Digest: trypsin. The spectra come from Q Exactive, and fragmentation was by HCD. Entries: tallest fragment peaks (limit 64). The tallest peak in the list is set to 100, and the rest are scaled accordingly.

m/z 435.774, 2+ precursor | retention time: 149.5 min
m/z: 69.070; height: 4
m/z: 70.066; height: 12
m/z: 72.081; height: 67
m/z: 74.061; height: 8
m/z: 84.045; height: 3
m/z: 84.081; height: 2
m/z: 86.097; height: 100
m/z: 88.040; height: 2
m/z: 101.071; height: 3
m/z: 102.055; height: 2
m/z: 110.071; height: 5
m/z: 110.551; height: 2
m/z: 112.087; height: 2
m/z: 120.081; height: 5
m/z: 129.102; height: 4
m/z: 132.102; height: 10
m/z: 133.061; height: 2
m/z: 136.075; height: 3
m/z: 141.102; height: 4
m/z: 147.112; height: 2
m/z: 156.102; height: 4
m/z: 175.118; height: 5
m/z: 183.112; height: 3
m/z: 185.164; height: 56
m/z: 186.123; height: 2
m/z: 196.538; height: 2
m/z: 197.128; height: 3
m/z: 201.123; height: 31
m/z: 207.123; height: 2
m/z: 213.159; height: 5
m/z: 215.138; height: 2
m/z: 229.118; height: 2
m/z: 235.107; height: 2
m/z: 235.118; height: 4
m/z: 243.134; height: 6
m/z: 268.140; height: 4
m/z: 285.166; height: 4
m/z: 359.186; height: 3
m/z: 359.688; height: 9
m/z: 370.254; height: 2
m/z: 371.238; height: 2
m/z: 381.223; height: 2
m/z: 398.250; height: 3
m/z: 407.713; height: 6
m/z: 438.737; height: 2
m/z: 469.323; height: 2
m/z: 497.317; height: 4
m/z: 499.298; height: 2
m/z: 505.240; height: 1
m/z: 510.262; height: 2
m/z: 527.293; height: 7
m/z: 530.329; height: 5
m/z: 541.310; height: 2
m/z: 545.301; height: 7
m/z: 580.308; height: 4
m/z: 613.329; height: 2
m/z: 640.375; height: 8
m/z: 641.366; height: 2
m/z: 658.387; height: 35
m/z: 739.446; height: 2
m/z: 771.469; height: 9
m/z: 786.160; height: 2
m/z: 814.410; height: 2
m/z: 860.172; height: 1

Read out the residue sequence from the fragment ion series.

Precursor record: m/z 435.774 | charge 2+ | neutral mass 869.533 Da.

Start at 19.018 (water plus a proton) and follow the y series from the C-terminus:
y1 132.102: +113.084 = L/I
y? 530.329: +398.227 = residues left unassigned
y? 658.387: +128.058 = Q
y? 771.469: +113.082 = L/I
Subtract the last y ion from the whole peptide (MH+): 99.07 = V

b series, N-terminal residue first, counted from a proton (1.007):
b2 213.159: +212.152 = a mass that would fit L/I + V
b4 497.317: +284.158 = a mass that would fit Q + R
b6 739.446: +242.129 = a mass that would fit E + L/I, or K + N
Going from the last b ion to the whole peptide (MH+ minus water): 113.08 = L/I

The complement of y 530.329 lies 156.10 from b 497.317: R

That gives VLQR[242.129]L; these steps do not settle the rest. L is written for L/I.

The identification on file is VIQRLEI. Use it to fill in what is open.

LE accounts for the 242.129 gap (calc. 242.127).
Its calculated mass is 869.533 Da, and the precursor gives 869.533.

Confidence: 0.98
Fragment assignments: y1 (132.102), y4 (530.329), y5 (658.387), y6 (771.469), b2 (213.159), b4 (497.317), b6 (739.446), y2-H2O (243.134), y5-H2O (640.375), y5-NH3 (641.366), a2 (185.164), a4 (469.323), QR internal (285.166), IQR internal (398.250), QRLE internal (527.293), imm. V (72.081), imm. E-H2O (84.045), imm. L/I (86.097), imm. Q (101.071), imm. E (102.055), imm. R-NH3 (112.087)